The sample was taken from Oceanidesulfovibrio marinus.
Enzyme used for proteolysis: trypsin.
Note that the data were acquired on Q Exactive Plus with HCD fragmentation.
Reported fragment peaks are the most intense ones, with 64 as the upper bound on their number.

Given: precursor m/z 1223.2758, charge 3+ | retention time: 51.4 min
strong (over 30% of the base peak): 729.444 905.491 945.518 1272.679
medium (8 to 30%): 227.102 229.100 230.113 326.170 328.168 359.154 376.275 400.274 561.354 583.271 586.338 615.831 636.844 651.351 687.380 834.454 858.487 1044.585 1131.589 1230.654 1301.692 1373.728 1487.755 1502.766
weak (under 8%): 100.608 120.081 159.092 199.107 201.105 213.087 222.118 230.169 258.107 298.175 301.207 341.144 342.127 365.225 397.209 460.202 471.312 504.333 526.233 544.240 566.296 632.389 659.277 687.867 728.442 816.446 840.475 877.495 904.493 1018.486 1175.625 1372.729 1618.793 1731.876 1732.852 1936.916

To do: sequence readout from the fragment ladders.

The precursor sits at m/z 1223.2758 with charge 3+, so the neutral mass is 3666.806 Da.

Stepping through the y ions from the C-terminus, beginning from water plus a proton (19.018):
y1 376.275: +357.257 = K(+229.16)
y2 504.333: +128.058 = Q
y3 561.354: +57.021 = G
y4 632.389: +71.035 = A
y5 729.444: +97.055 = P
y6 858.487: +129.043 = E
y7 945.518: +87.031 = S
y8 1044.585: +99.067 = V
y9 1175.625: +131.040 = M
y10 1272.679: +97.054 = P
y11 1373.728: +101.049 = T
y12 1502.766: +129.038 = E
y14 1731.876: +229.110 = a gap, perhaps Q + T
Spacing between the final y ion and MH+: 1935.94 = an unassigned stretch

b series, N-terminal end first, starting from the mass of a proton (1.007):
b1 301.207: +300.200 = A with the terminal +229.16
b2 400.274: +99.067 = V
b3 471.312: +71.038 = A
b4 586.338: +115.026 = D
b5 687.380: +101.042 = T
b6 834.454: +147.074 = F
b7 905.491: +71.037 = A
b9 1131.589: +226.098 = a gap, perhaps E + P
b10 1230.654: +99.065 = V
b11 1301.692: +71.038 = A
b12 1372.729: +71.037 = A
b13 1487.755: +115.026 = D
b14 1618.793: +131.038 = M
b? 1732.852: +114.059 = tentatively N, or G + G

From b 1732.852, y 1731.876 and the neutral mass: 204.09 = a gap, perhaps F + G

Result: [TMT6plex]-AVADTFA<gap 226.098>VAADM<gap 114.059><gap 204.09><gap 229.110>ETPMVSEPAGQK[TMT6plex], incomplete where a mass is shown.

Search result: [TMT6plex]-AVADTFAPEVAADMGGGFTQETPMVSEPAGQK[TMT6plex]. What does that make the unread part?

PE accounts for the 226.098 gap (calc. 226.095).
GG accounts for the 114.059 gap (calc. 114.043).
GF accounts for the 204.09 gap (calc. 204.090).
TQ accounts for the 229.110 gap (calc. 229.106).
Total: 3666.795 Da calculated, 3666.806 Da from the precursor.

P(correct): 99%
Interpreted peaks:
| m/z | ion |
|---|---|
| 120.081 | immonium F |
| 199.107 | internal TP |
| 201.105 | internal PM-CO |
| 227.102 | internal PE |
| 229.100 | internal PM |
| 230.113 | internal TQ |
| 230.169 | cleaved tag |
| 258.107 | internal QE |
| 301.207 | b1 |
| 326.170 | internal PEV |
| 328.168 | internal PMV |
| 341.144 | internal TQE-H2O |
| 359.154 | internal TQE |
| 365.225 | y5 2+ |
| 376.275 | y1 |
| 397.209 | internal APEV |
| 400.274 | b2 |
| 460.202 | internal TQET |
| 471.312 | b3 |
| 504.333 | y2 |
| 544.240 | internal PMVSE |
| 561.354 | y3 |
| 583.271 | internal PEVAAD |
| 586.338 | b4 |
| 632.389 | y4 |
| 636.844 | y10 2+ |
| 687.380 | b5 |
| 729.444 | y5 |
| 816.446 | b6-H2O |
| 834.454 | b6 |
| 840.475 | y6-H2O |
| 858.487 | y6 |
| 877.495 | a7 |
| 905.491 | b7 |
| 945.518 | y7 |
| 1044.585 | y8 |
| 1131.589 | b9 |
| 1175.625 | y9 |
| 1230.654 | b10 |
| 1272.679 | y10 |
| 1301.692 | b11 |
| 1372.729 | b12 |
| 1373.728 | y11 |
| 1487.755 | b13 |
| 1502.766 | y12 |
| 1618.793 | b14 |
| 1731.876 | y14 |
| 1732.852 | b16 |
| 1936.916 | b18 |